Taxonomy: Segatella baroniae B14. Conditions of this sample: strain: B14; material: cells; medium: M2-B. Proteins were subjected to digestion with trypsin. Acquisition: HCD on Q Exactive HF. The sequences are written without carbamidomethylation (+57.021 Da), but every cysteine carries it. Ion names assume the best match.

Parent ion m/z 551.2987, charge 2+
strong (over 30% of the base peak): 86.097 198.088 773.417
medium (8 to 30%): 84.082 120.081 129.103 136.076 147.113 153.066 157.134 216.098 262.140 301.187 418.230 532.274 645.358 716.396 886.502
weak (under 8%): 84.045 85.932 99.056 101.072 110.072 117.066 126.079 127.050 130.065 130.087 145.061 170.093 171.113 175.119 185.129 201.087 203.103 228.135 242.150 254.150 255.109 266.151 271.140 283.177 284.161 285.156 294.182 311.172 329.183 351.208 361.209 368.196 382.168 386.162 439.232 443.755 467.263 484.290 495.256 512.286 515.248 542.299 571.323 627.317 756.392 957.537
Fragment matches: K-NH3 immonium (84.082) | L/I immonium (86.097) | a2 (117.066) | b2-H2O (127.050) | y1-H2O (129.103) | y1-NH3 (130.087) | b2 (145.061) | y1 (147.113) | internal-AL-CO (157.134) | internal-LG (171.113) | internal-AL (185.129) | b3-H2O (198.088) | b3 (216.098) | internal-LN (228.135) | internal-ALG (242.150) | y2 (262.140) | internal-NGV (271.140) | internal-LNG (285.156) | a4 (301.187) | b4-H2O (311.172) | b4 (329.183) | y3 (361.209) | b5-H2O (368.196) | y4 (418.230) | b6-H2O (439.232) | y9(2+) (443.755) | y5-NH3 (515.248) | y5 (532.274) | precursor-H2O(2+) (542.299) | y6 (645.358) | y7 (716.396) | y8-NH3 (756.392) | y8 (773.417) | y9 (886.502) | y10 (957.537)
Likeliest peptide: GSALGALNGVDK (99%)
Modifications: none
Molecular formula: C46H80N14O17
Calculated monoisotopic mass: 1100.5826 Da
Intensity explained: 81%
Backbone bonds with an ion: 10 of 11
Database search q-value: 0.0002
From protein: Elongation factor Tu (tuf, D8DU25)
Location: 174-185
Taxon: Segatella baroniae
Measured neutral mass: 1100.583 Da